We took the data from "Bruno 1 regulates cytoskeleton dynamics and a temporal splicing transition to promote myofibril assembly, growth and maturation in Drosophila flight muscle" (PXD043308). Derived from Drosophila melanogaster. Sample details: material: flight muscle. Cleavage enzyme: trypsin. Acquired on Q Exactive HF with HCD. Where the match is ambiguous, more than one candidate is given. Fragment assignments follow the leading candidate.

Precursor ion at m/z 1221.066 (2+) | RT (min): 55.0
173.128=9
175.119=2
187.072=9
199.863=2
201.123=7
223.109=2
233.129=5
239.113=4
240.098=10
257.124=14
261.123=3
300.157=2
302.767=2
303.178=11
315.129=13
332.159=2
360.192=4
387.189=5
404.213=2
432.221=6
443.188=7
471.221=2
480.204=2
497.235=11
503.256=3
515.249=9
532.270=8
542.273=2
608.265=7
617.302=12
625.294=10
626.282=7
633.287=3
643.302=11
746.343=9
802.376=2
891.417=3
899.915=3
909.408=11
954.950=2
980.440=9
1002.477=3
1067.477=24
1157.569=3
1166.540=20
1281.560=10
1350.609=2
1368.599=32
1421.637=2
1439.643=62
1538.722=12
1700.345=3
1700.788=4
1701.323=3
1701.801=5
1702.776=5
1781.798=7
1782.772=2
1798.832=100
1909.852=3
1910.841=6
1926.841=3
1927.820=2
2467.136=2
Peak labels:
175.119 → y1
303.178 → y2
432.221 → y3
503.256 → y4
617.302 → y5
746.343 → y6
909.408 → y7
980.440 → y8
1067.477 → y9
1166.540 → y10
1281.560 → y11
1368.599 → y12
1439.643 → y13
1538.722 → y14
1701.801 → y15
1798.832 → y16
899.915 → y16++
201.123 → b2
387.189 → b4
515.249 → b5
643.302 → b6
1002.477 → b9
1350.609 → y12-H2O
1421.637 → y13-H2O
1781.798 → y16-NH3
891.417 → y16-NH3++
1909.852 → y17-NH3
954.950 → y17-H2O++
497.235 → b5-H2O
625.294 → b6-H2O
626.282 → b6-NH3
173.128 → a2
187.072 → internal GE
233.129 → internal PY-CO
257.124 → internal QQ
261.123 → internal PY
300.157 → internal IGE
315.129 → internal GEQ
360.192 → internal PYV
443.188 → internal GEQQ
633.287 → internal PYVASD
1910.841 → y17-NH3 iso1
Possible identities:
  SIGEQQPYVASDVSAYENAEQR	high, 99%
PTMs: none
Theoretical neutral mass: 2440.1143 Da
Intensity explained: 87%